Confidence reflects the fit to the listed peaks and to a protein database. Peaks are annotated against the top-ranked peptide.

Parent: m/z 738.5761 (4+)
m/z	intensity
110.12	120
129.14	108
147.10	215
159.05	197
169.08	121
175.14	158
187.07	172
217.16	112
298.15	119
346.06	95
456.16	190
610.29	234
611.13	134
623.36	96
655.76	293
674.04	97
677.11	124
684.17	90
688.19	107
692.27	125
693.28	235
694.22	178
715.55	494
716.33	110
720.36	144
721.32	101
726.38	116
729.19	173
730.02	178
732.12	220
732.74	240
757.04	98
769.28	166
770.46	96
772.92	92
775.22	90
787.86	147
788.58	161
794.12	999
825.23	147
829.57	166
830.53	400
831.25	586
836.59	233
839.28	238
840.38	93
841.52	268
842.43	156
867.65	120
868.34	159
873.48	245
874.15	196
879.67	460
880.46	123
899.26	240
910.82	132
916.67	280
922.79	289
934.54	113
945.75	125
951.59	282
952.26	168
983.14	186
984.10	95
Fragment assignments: y(1) 175.14; y(6) 839.28; y(11)++ 715.55; y(12)++ 772.92; y(13)++ 841.52; y(14)++ 899.26; y(15)++ 934.54; y(16)++ 983.14; y(20)+++ 794.12; y(22)+++ 879.67; b(2) 187.07; b(8) 873.48; y(21)-H2O+++ 830.53; b(2)-H2O 169.08; b(3)-H2O 298.15; Imm-H 110.12; Imm-W 159.05; y(6) isotope 840.38
Likeliest peptide: VSEEQGQDNPADHDPIHDQSWYLDR
Estimated probability: 99%
Formula: C125H179N37O47
Mass error: -0.0 ppm
Bond coverage: 12 of 24
Protein match: Lysine-specific demethylase 3A (Kdm3a, Q6PCM1)
Precursor neutral mass: 2950.275 Da
Stretches of unproven order: V1-S2, E4-Q5, G6-D8, P15-Q19, S20-D24

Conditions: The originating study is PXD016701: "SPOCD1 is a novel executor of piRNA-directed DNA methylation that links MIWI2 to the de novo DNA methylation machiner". The specimen is from Mus musculus. The study asks how the piRNA-guided protein MIWI2 directs de novo DNA methylation of young transposable elements in male foetal germ cells. Anti-HA affinity purifications from foetal testes of mice carrying HA-tagged SPOCD1 were compared with the same purification from wild-type testes to find SPOCD1-associated proteins, with lysates treated with benzonase. Experimental condition: material: foetal testis; time: embryonic day 16.5; genotype: Spocd1 HA-tagged (Spocd1HA/+); treatment: benzonase; extract: anti-HA immunoprecipitation. Peptides were generated by digestion with trypsin. Acquired on Orbitrap Fusion Lumos with HCD. Fragment tolerance: 0.5 m/z.